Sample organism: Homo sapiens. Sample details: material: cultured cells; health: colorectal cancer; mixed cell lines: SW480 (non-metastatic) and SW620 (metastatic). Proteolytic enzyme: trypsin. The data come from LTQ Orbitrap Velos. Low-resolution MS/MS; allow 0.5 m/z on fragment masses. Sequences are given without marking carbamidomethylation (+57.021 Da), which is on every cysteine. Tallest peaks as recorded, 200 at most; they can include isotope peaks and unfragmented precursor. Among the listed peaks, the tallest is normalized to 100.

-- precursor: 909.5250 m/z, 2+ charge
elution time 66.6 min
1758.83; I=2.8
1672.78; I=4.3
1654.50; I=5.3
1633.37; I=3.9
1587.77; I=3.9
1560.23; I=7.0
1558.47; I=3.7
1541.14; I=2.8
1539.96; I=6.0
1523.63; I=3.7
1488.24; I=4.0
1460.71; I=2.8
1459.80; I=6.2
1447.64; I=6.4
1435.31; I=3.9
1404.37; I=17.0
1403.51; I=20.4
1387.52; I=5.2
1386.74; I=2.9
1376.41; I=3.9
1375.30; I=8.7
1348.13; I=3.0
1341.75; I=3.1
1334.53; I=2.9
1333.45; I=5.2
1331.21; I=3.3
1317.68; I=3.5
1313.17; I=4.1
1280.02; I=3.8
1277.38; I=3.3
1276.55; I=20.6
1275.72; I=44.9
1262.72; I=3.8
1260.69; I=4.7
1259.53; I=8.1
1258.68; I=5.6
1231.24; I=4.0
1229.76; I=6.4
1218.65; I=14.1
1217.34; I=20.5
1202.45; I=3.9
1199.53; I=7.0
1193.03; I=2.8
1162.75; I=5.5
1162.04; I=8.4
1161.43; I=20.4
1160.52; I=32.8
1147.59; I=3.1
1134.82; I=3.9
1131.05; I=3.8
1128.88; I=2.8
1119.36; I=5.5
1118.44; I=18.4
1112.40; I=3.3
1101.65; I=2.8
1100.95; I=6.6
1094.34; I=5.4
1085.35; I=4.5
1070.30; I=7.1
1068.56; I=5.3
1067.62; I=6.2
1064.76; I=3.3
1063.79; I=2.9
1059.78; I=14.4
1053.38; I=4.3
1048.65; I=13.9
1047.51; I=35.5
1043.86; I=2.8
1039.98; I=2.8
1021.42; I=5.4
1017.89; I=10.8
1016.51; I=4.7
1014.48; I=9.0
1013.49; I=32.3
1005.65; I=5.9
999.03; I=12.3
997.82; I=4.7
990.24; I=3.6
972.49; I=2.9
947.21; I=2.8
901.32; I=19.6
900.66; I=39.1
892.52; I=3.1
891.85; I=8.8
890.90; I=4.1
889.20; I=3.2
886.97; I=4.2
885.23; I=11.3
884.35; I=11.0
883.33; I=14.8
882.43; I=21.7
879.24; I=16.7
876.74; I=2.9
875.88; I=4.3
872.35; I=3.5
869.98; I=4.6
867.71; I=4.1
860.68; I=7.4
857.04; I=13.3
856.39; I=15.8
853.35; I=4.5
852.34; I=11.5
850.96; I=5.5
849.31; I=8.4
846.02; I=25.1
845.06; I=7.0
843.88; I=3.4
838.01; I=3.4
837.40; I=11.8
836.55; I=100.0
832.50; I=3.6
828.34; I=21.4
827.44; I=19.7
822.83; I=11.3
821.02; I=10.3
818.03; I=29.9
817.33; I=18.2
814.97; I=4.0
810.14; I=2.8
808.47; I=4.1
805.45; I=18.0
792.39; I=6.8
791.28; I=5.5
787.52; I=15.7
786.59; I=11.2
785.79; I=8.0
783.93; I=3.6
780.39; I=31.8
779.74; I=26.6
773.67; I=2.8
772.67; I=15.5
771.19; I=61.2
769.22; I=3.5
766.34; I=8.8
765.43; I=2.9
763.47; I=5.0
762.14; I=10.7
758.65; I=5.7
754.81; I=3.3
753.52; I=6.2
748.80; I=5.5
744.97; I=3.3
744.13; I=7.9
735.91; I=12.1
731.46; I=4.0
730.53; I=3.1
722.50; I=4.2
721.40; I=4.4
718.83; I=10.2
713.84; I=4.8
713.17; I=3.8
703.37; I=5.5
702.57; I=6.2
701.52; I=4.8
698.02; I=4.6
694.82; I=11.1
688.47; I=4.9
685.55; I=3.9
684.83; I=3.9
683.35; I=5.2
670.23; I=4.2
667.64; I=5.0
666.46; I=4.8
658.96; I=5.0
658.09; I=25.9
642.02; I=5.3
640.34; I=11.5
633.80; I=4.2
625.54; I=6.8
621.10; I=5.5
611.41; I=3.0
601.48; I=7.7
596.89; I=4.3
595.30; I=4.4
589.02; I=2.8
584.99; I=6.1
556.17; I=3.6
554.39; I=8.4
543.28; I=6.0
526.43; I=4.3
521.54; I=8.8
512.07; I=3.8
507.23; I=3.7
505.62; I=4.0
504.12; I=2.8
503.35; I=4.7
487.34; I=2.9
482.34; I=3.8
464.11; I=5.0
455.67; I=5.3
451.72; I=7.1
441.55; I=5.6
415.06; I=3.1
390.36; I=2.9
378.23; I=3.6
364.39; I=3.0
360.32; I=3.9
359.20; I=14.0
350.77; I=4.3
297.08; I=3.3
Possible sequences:
1. IATEKDFLEAVNKVIK	99%
Theoretical neutral mass: 1817.0299 Da
Error: +3.1 ppm
Residues whose order the peaks leave open: I1-A2, T3-E4, L8-E9
Explained peaks: 359.20 is y3 | 487.34 is y4 | 771.19 is y7 | 1013.49 is y9 | 1160.52 is y10 | 1275.72 is y11 | 1403.51 is y12 | 817.33 is y14++ | 415.06 is b4 | 543.28 is b5 | 658.09 is b6 | 805.45 is b7 | 1047.51 is b9 | 1118.44 is b10 | 1217.34 is b11 | 780.39 is b14++ | 836.55 is b15++ | 882.43 is y8-H2O | 640.34 is b6-H2O | 1199.53 is b11-H2O | 900.66 is precursor-H2O++ | 360.32 is y3 iso1 | 658.96 is b6 iso1 | 883.33 is y8-H2O iso1 | 1014.48 is y9 iso1 | 1048.65 is b9 iso1 | 1119.36 is b10 iso1 | 1161.43 is y10 iso1 | 1276.55 is y11 iso1 | 1404.37 is y12 iso1